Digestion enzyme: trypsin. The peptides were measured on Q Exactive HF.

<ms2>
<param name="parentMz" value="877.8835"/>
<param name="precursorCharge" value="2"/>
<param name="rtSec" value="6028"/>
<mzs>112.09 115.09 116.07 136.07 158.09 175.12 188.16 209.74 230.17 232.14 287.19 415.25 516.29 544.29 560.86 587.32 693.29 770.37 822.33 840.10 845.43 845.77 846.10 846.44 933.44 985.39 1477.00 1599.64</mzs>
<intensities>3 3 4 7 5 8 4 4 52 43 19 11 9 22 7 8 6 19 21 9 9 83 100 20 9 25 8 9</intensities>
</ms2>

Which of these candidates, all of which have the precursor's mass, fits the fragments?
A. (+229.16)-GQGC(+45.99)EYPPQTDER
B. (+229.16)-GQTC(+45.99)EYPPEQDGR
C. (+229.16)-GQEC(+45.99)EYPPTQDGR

Select C ((+229.16)-GQEC(+45.99)EYPPTQDGR).

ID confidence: 99%
Assignments: 112.09 R-17 immonium | 136.07 Y immonium | 158.09 y1-17 | 175.12 y1 | 230.17 intact tag | 232.14 y2 | 287.19 b1 | 415.25 b2 | 516.29 a3 | 544.29 b3 | 693.29 b4 | 770.37 y7 | 822.33 b5 | 933.44 y8 | 985.39 b6